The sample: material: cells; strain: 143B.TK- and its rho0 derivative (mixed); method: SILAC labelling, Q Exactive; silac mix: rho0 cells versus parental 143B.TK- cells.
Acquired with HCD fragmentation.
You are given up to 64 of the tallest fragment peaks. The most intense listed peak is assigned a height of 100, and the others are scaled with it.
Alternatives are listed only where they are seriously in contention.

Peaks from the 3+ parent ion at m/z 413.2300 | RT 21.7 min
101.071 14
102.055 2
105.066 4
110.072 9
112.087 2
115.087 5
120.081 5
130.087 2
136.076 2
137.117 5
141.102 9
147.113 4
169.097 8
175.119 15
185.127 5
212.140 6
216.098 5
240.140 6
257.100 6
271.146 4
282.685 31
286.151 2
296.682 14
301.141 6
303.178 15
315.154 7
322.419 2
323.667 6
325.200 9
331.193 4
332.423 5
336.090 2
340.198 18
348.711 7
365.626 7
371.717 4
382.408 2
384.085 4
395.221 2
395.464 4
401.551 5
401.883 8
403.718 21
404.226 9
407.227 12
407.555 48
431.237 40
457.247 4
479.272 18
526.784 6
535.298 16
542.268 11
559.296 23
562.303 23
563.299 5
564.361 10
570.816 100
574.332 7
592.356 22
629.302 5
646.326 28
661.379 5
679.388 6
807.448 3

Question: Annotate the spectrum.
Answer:
y1 +R	175.119
y2 +Q	303.178
y3 +Q	431.237
y4 +Q	559.296
y5 +S	646.326
y5++	323.667
y8++ +PGL	457.247
y9++ +R	535.298
y10++ +A	570.816
b2 +PA	169.097
b3 +R	325.200
b5 +PG	479.272
b5++	240.140
b6 +L	592.356
b6++	296.682
b7 +S	679.388
b7++	340.198
b8 +Q	807.448
b8++	404.226
y2-NH3	286.151
y4-NH3	542.268
y5-NH3	629.302
y5-NH3++	315.154
y9-NH3++	526.784
y10-NH3++	562.303
b7-H2O	661.379
b7-H2O++	331.193
b8-H2O++	395.221
a2	141.102
a6	564.361
precursor-H2O+++	407.227
precursor-NH3+++	407.555
internal SQ	216.098
immonium Q	101.071
immonium R-NH3	112.087

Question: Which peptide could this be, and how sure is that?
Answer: PARPGLSQQQR
Conf.: secure